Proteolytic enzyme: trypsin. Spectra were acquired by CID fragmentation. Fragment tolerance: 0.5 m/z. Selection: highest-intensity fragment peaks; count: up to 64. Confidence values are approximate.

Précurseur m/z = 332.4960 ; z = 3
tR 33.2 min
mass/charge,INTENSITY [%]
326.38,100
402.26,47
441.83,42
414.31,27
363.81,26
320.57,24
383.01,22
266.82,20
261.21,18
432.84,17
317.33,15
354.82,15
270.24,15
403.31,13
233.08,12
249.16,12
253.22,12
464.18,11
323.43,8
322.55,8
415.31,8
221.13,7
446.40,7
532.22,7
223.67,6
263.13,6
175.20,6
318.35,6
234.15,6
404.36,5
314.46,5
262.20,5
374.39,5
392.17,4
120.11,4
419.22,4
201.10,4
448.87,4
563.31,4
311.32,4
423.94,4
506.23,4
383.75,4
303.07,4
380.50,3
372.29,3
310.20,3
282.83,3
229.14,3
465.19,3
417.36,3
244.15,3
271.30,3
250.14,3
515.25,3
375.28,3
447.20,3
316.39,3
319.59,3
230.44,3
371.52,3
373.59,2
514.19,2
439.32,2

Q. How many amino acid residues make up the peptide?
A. A total of 7 residues.

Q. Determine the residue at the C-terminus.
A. It is arginine (R).

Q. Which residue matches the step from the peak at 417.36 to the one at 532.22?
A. A gap of 114.86 fits aspartate (D), residue mass 115.03.

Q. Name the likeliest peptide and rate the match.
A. IRFDEC(+57.02)R [confident, 98%]

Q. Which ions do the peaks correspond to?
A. 120.11 is immonium F; 175.20 is y1; 253.22 is b2-17; 266.82 is b4^2; 270.24 is b2; 326.38 is precursor-18^3; 354.82 is y5-18^2; 363.81 is y5^2; 402.26 is b6-18^2; 417.36 is b3; 432.84 is y6-18^2; 441.83 is y6^2; 464.18 is y3; 465.19 is y3 isotope; 532.22 is b4

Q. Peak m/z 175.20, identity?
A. m/z: 175.20 | Ion: y1 | Description: the last residue (R), charge 1+

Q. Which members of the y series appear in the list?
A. y1, y3, y5 and y6.

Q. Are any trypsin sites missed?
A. The chain stayed uncut after R2, which makes 1.

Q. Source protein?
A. NADH dehydrogenase [ubiquinone] 1 beta subcomplex subunit 10 (A0A8W8MTE9), residues 104 to 110; it is shared, with other genes numbering 1.